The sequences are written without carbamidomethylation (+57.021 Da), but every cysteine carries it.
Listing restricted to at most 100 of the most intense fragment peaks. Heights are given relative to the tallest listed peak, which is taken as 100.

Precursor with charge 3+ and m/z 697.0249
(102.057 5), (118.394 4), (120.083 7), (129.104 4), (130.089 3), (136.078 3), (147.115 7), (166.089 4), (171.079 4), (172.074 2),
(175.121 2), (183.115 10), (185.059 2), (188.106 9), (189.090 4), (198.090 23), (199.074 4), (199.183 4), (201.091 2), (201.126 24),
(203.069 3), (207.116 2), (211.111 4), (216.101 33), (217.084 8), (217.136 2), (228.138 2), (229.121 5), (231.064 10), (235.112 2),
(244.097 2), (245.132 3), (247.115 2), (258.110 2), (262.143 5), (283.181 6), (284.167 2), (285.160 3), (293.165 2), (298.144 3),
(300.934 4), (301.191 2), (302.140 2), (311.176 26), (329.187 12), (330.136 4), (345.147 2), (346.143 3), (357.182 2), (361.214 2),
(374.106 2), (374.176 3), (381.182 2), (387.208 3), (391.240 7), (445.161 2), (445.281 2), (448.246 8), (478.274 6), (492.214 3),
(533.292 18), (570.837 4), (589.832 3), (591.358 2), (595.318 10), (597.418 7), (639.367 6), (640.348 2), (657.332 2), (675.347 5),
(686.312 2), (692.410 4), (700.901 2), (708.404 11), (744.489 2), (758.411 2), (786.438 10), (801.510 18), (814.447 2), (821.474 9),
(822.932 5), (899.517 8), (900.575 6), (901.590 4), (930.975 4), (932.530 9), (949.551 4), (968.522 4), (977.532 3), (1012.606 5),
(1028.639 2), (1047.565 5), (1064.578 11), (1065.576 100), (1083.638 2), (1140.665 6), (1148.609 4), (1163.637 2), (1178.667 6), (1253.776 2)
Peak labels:
| m/z | ion |
|---|---|
| 102.06 | a1 |
| 120.08 | immonium F |
| 129.10 | y1-H2O |
| 130.09 | y1-NH3 |
| 147.12 | y1 |
| 201.13 | a2 |
| 211.11 | b2-H2O |
| 229.12 | b2 |
| 298.14 | b3-H2O |
| 445.28 | y4 |
| 570.84 | y11(2+) |
| 639.37 | y6 |
| 700.90 | y13(2+) |
| 758.41 | y14(2+) |
| 786.44 | y7 |
| 822.93 | y15(2+) |
| 899.52 | y8 |
| 930.98 | y17(2+) |
| 1012.61 | y9 |
| 1083.64 | y10 |
| 1140.67 | y11 |
| 1253.78 | y12 |
Likeliest peptide: EVSEEDM(+15.99)LGALLFGHNAIK (0.50); else EVSEEDM(+15.99)LGALIFGHNAIK (0.50)

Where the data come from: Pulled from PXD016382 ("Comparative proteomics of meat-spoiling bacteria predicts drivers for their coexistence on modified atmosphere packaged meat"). Experimental condition: material: bacterial cells; medium: meat simulation medium; time: exponential growth phase. Cleaved with trypsin. Instrument = Q Exactive HF-X; fragmentation = HCD.